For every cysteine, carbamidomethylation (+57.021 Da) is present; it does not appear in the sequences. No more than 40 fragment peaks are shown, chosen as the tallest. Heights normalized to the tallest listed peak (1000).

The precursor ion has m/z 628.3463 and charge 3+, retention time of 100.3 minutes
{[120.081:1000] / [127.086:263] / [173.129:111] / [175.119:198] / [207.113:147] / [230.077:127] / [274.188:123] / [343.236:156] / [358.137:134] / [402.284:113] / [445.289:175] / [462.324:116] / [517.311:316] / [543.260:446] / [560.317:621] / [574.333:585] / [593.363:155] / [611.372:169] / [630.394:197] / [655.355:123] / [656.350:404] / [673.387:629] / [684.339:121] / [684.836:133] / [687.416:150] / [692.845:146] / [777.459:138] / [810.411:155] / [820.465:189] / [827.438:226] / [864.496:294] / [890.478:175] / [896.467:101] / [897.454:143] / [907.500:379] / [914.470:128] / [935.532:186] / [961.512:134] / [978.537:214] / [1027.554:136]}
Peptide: LLAGLDELAGDQLGGSVVR [0.90]
Mods: none
Molecular formula: C81H139N23O28
Error: +0.6 ppm
Bond coverage: 5 of 18
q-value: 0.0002
From protein: Mycoketide-CoA synthase (pks12, I6XD69)
Protein's organism: Mycobacterium tuberculosis
Observed mass: 1882.017 Da
Order not shown by the fragments: L1-Q12, G15-V17
Identified fragments:
m/z 175.119: y(1)+
m/z 274.188: y(2)+
m/z 517.311: y(5)+
m/z 574.333: y(6)+
m/z 687.416: y(7)+

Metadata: Organism: Mycobacterium tuberculosis H37Rv. Proteolytic enzyme: trypsin. Recorded on Orbitrap Eclipse.